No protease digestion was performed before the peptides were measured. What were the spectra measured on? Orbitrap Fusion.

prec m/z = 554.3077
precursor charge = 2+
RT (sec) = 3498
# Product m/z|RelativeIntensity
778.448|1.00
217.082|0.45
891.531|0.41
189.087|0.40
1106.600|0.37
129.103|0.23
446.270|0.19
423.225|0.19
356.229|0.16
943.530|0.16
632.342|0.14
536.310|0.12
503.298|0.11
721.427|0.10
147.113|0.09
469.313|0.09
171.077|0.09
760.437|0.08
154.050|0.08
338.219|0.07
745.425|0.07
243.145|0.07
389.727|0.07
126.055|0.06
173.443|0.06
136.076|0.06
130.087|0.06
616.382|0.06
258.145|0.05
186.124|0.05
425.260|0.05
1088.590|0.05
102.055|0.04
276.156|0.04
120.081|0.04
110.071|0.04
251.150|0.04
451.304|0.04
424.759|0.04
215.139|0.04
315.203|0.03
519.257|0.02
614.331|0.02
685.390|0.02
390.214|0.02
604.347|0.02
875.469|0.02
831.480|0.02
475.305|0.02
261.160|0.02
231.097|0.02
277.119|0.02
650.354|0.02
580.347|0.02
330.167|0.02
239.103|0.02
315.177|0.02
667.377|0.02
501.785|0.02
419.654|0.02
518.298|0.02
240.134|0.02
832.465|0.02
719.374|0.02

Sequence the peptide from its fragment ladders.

Converting the precursor at m/z 554.3077 (2+) to neutral mass gives 1106.601 Da.

Series: y; read from: C-terminus; start: water plus a proton (19.018):
y1 147.113: +128.095 = K
y2 276.156: +129.043 = E
y3 423.225: +147.069 = F
y4 536.310: +113.085 = L/I
y6 721.427: +185.117 = tentatively G + K, order unknown
y7 778.448: +57.021 = G
y8 891.531: +113.083 = L/I
Gap from the last y ion to MH+: 216.08 = tentatively C + L/I, or D + T, or E + S, order unknown

b series, N-terminal residue first, counted from a proton (1.007):
b2 217.082: +216.075 = tentatively C + L/I, or D + T, or E + S, order unknown
b3 330.167: +113.085 = L/I
b 685.390: +355.223 = an open gap
b 832.465: +147.075 = F
From the last b ion up to MH+ less water: 257.13 = tentatively A + W, or E + K, or R + T, order unknown

These steps get as far as (216.075 Da)LG(185.117 Da)LFEK, leaving the gaps open. I and L are not distinguished.

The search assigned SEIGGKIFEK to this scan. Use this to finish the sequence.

Gap 216.075 -> SE (216.075)
Gap 185.117 -> GK (185.116)
Total: 1106.597 Da calculated, 1106.601 Da from the precursor.

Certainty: 0.99
Peak assignments:
Imm-E 102.055
Imm-F 120.081
y1-H2O 129.103
y1-NH3 130.087
y1 147.113
int GK 186.124
a2 189.087
b2 217.082
int GGK 243.145
y2-H2O 258.145
int IF 261.160
y2 276.156
int FE 277.119
b3 330.167
int IGGK 356.229
y7²⁺ 389.727
y3 423.225
y8²⁺ 446.270
y9-H2O²⁺ 501.785
y4-H2O 518.298
y4 536.310
b7-H2O 667.377
b7 685.390
y6 721.427
y7-H2O 760.437
y7 778.448
b8 832.465
y8 891.531